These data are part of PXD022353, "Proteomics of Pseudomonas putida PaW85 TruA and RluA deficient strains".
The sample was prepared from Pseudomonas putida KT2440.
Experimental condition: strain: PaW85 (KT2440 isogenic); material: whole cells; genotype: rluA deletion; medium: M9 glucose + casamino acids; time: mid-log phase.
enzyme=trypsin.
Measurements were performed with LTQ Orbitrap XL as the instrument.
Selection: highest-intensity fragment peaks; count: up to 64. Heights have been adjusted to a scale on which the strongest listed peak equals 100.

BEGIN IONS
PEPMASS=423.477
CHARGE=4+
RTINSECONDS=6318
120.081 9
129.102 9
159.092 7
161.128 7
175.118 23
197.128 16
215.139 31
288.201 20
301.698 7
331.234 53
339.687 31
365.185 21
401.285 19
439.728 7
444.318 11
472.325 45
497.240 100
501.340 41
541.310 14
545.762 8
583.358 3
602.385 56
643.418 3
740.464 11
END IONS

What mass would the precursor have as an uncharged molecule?
It is 1689.879 Da, since (m/z − 1.00728) × 4 gives that value.

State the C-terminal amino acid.
Residue: arginine (R).

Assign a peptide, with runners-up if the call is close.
{"RVDAVHAEDPEALIR": "99%"}

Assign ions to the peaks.
b2-NH3++	120.08
y1	175.12
y2	288.20
b6++	339.69
y3	401.29
b8++	439.73
y4	472.33
b9++	497.24
b5	541.31
b10++	545.76
y5-H2O	583.36

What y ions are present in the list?
y1, y2, y3 and y4.

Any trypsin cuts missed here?
1, C-terminal to R1.